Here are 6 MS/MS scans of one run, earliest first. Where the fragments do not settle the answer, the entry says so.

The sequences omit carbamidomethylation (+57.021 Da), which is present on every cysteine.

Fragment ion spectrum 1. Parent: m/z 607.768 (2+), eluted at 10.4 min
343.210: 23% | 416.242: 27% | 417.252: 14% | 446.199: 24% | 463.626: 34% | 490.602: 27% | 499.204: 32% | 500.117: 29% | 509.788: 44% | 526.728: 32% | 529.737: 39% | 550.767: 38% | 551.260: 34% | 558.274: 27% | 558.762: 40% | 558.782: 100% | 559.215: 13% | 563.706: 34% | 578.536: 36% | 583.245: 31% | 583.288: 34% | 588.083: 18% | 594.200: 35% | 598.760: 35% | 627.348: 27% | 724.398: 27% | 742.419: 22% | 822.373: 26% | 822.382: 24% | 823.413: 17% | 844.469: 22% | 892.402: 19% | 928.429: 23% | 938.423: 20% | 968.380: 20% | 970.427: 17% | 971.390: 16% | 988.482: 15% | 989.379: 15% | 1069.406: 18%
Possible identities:
  KPS(ph)PAAS(ph)PATK, 95%
Fragment matches: prec-H3PO4^2+ at 558.782, prec-H2O^2+ at 598.760, y5 at 583.245, y4 at 416.242, y8-H3PO4 at 724.398, y7-H3PO4 at 627.348, y8 at 822.373, y9-H3PO4^2+ at 446.199, y10-NH3 at 1069.406, b10-H3PO4 at 970.427, y9 at 989.379

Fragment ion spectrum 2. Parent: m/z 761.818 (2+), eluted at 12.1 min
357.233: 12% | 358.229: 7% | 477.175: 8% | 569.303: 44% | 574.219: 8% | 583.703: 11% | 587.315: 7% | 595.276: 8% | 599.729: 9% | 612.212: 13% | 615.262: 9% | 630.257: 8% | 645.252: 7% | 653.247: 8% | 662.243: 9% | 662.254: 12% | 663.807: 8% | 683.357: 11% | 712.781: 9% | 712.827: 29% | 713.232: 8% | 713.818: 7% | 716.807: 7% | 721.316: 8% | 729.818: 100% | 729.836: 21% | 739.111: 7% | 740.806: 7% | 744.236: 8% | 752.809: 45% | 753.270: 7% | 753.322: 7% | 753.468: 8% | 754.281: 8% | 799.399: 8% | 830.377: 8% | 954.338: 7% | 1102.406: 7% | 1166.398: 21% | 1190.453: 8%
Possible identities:
  SIRPDNM(ox)SEY(ph)SK, 90%
Fragment matches: prec-CH4SO^2+ at 729.818, prec-H2O^2+ at 752.809, b5 at 569.303, prec-H3PO4^2+ at 712.827, y9 at 1166.398, b6 at 683.357, y9^2+ at 583.703, b7 at 830.377, y3 at 477.175, y10-NH3^2+ at 653.247, b10^2+ at 645.252, y9-CH4SO at 1102.406, y7 at 954.338

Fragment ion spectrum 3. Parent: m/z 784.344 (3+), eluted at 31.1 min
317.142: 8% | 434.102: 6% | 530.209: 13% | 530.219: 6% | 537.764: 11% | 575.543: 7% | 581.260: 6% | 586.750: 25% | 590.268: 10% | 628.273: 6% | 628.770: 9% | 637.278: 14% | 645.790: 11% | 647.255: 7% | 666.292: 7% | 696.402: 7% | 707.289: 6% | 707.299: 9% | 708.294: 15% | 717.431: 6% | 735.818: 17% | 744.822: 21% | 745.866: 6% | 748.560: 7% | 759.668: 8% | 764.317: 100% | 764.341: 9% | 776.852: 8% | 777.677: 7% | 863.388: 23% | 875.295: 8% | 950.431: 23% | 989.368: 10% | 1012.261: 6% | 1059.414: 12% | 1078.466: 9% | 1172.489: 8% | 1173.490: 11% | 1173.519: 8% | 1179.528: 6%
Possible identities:
  DHT(ph)PSQELALTQSVGGDSSADR, 70%
  DHTPS(ph)QELALTQSVGGDSSADR, 20%
These differ only in where the modification sits.
Fragment matches (first sequence): y8 at 764.317, b10^2+ at 586.750, y10 at 950.431, y9 at 863.388, b13^2+ at 744.822, b13-H2O^2+ at 735.818, b11^2+ at 637.278, b9^2+ at 530.209, b9 at 1059.414, b10-H3PO4^2+ at 537.764, b10 13C at 1173.490, y12^2+ at 590.268, y11 at 1078.466, y7 at 707.299, b11-NH3^2+ at 628.770, b7 at 875.295, b10 at 1172.489, b3 at 434.102, y12-H2O^2+ at 581.260, b11-H2O^2+ at 628.273, y12 at 1179.528

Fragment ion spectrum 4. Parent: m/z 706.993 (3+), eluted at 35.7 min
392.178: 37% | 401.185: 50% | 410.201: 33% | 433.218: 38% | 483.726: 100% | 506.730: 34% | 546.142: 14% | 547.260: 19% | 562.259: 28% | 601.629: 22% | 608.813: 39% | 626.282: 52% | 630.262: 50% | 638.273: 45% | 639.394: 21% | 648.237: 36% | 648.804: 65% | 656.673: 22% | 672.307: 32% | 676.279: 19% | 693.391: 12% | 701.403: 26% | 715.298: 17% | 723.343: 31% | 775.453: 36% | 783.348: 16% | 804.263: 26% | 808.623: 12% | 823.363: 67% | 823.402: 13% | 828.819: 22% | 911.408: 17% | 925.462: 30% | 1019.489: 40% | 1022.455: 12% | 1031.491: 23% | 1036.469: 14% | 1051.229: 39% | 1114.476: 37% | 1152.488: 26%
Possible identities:
  AVQLY(ph)QQTANVFENEER, 90%
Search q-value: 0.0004
Fragment matches: y6 at 823.363, b7 at 911.408, b6 at 783.348, y8 at 1036.469

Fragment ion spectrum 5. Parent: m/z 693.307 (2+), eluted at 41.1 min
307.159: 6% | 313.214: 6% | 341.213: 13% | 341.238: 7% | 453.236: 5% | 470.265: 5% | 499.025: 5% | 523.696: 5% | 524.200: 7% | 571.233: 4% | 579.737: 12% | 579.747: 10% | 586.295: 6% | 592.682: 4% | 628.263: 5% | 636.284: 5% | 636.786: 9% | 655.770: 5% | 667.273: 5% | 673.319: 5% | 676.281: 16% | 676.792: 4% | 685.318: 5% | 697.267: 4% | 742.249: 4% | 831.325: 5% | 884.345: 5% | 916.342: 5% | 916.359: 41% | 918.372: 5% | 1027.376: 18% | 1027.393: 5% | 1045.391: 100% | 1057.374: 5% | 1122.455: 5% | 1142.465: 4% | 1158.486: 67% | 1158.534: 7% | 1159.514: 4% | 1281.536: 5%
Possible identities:
  NLLEY(ph)SYFEK, 98%
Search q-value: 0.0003
Fragment matches: y7 at 1045.391, y8 at 1158.486, y7-H2O at 1027.376, b3 at 341.213, y8^2+ at 579.737, y4 at 586.295, y9^2+ at 636.284, b4-NH3 at 453.236, y5 at 673.319, b4 at 470.265, y6 at 916.342, y8-NH3^2+ at 571.233

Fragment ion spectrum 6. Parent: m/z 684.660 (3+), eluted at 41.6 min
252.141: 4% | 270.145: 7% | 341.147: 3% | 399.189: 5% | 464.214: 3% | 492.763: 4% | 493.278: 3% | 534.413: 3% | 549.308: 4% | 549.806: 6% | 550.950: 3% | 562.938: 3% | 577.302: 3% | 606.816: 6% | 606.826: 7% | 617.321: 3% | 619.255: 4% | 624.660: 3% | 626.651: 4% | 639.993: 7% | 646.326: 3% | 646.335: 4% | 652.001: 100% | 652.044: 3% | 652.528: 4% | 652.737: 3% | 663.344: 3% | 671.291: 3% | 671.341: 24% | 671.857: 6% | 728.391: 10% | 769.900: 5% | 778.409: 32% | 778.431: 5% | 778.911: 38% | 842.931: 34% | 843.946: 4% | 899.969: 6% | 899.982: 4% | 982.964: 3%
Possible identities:
  SS(ph)LETLEDIEENAPLRR, 55%
  S(ph)SLETLEDIEENAPLRR, 35%
These differ only in where the modification sits.
Fragment matches (first sequence): prec-H3PO4^3+ at 652.001, y13^2+ 13C at 778.911, y14^2+ at 842.931, y13^2+ at 778.409, y11^2+ at 671.341, b3-H3PO4 at 270.145, y10^2+ at 606.816, y13-NH3^2+ at 769.900, b4-H3PO4 at 399.189, y8^2+ at 492.763, y9^2+ at 549.308, y16^2+ at 982.964

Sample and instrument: The sample originates from Homo sapiens. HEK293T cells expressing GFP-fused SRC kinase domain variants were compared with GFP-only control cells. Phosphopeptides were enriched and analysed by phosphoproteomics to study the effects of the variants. The protease used was trypsin.